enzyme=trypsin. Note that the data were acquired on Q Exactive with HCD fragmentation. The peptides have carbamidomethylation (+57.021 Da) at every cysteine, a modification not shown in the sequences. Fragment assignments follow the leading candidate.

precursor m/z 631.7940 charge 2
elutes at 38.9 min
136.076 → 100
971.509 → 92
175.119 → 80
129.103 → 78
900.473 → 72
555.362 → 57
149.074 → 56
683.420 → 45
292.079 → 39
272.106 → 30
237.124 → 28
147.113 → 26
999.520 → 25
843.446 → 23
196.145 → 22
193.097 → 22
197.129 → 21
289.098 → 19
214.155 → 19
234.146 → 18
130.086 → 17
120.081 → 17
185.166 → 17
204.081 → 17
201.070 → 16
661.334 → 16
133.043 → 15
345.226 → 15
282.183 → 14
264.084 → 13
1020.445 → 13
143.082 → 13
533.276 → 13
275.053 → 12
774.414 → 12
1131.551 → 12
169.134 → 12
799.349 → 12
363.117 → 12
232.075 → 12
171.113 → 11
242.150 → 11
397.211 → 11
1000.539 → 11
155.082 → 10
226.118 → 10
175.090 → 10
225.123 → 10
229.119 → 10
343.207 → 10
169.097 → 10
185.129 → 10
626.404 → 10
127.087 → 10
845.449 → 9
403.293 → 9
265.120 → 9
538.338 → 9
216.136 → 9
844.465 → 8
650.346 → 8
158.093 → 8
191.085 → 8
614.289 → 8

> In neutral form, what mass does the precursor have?
1261.573 Da, found by subtracting 1.00728 from the m/z and multiplying the difference by 2.

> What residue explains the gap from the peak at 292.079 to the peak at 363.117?
Peak-to-peak difference 71.038; matches alanine (A), residue mass 71.037.

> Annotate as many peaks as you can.
175.12,y1 +R
345.23,y3 +AV
555.36,y5 +PI
626.40,y6 +A
683.42,y7 +G
843.45,y8 +C
900.47,y9 +G
971.51,y10 +A
1131.55,y11 +C
292.08,b2 +MC
363.12,b3 +A
158.09,y1-NH3
538.34,y5-NH3
264.08,a2
226.12,GAP internal
282.18,API internal
289.10,CAG internal
133.04,Imm-C(cam)

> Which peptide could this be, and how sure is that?
MCAGCGAPIAVR, probability 0.99

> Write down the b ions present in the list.
b2 and b3.

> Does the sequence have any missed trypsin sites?
The peptide contains none.

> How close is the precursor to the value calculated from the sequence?
+0.4 ppm, based on a calculated m/z of 631.7938.